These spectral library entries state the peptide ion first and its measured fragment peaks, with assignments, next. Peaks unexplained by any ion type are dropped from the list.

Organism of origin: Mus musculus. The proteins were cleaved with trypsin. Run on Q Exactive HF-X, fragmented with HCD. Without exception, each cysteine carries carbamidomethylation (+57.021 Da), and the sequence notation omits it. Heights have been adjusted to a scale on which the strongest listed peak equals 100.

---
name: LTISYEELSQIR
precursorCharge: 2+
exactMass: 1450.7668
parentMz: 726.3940
data:
- moz: 101.071
  i: 14
  ann: "immonium Q"
- moz: 102.055
  i: 14
  ann: "immonium E"
- moz: 136.076
  i: 58
  ann: "immonium Y"
- moz: 173.129
  i: 22
  ann: "internal IS-CO"
- moz: 175.119
  i: 61
  ann: "y1"
- moz: 187.144
  i: 71
  ann: "a2"
- moz: 197.129
  i: 37
  ann: "b2-H2O"
- moz: 201.124
  i: 29
  ann: "internal IS"
- moz: 215.140
  i: 66
  ann: "b2"
- moz: 271.176
  i: 14
  ann: "y2-NH3"
- moz: 288.203
  i: 13
  ann: "y2"
- moz: 310.214
  i: 30
  ann: "b3-H2O"
- moz: 397.243
  i: 11
  ann: "b4-H2O"
- moz: 416.260
  i: 15
  ann: "y3"
- moz: 503.293
  i: 35
  ann: "y4"
- moz: 616.380
  i: 26
  ann: "y5"
- moz: 745.420
  i: 38
  ann: "y6"
- moz: 874.464
  i: 62
  ann: "y7"
- moz: 1037.529
  i: 58
  ann: "y8"
- moz: 1106.538
  i: 10
  ann: "y9-H2O"
- moz: 1124.560
  i: 100
  ann: "y9"
Posterior probability: 0.99

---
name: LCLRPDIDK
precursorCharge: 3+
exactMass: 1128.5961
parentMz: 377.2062
data:
- moz: 129.102
  i: 70
  ann: "y1-H2O"
- moz: 130.086
  i: 54
  ann: "y1-NH3"
- moz: 147.113
  i: 81
  ann: "y1"
- moz: 246.127
  i: 21
  ann: "a2"
- moz: 262.140
  i: 42
  ann: "y2"
- moz: 274.123
  i: 15
  ann: "b2"
- moz: 375.224
  i: 24
  ann: "y3"
- moz: 428.748
  i: 62
  ann: "y7 2+"
- moz: 430.223
  i: 11
  ann: "internal CLR"
- moz: 482.272
  i: 27
  ann: "internal LRPD"
- moz: 500.250
  i: 9
  ann: "y8-NH3 2+"
- moz: 508.764
  i: 100
  ann: "y8 2+"
- moz: 587.302
  i: 11
  ann: "y5"
- moz: 755.384
  i: 18
  ann: "b6"
Posterior probability: 0.99

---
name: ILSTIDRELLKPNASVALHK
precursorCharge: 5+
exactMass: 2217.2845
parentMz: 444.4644
data:
- moz: 110.072
  i: 37
  ann: "immonium H"
- moz: 129.103
  i: 100
  ann: "y1-H2O"
- moz: 130.086
  i: 12
  ann: "y1-NH3"
- moz: 147.113
  i: 25
  ann: "y1"
- moz: 199.181
  i: 75
  ann: "a2"
- moz: 227.175
  i: 24
  ann: "b2"
- moz: 234.651
  i: 10
  ann: "y4 2+"
- moz: 266.161
  i: 9
  ann: "y2-H2O"
- moz: 284.170
  i: 14
  ann: "y2"
- moz: 340.200
  i: 16
  ann: "internal KPN"
- moz: 468.294
  i: 25
  ann: "y4"
- moz: 468.767
  i: 31
  ann: "y9 2+"
- moz: 564.326
  i: 20
  ann: "y15 3+"
- moz: 567.362
  i: 11
  ann: "y5"
- moz: 602.020
  i: 61
  ann: "y16 3+"
- moz: 635.703
  i: 45
  ann: "y17 3+"
- moz: 654.391
  i: 11
  ann: "y6"
- moz: 664.711
  i: 39
  ann: "y18 3+"
- moz: 928.505
  i: 13
  ann: "b8"
- moz: 936.530
  i: 16
  ann: "y9"
Posterior probability: 0.99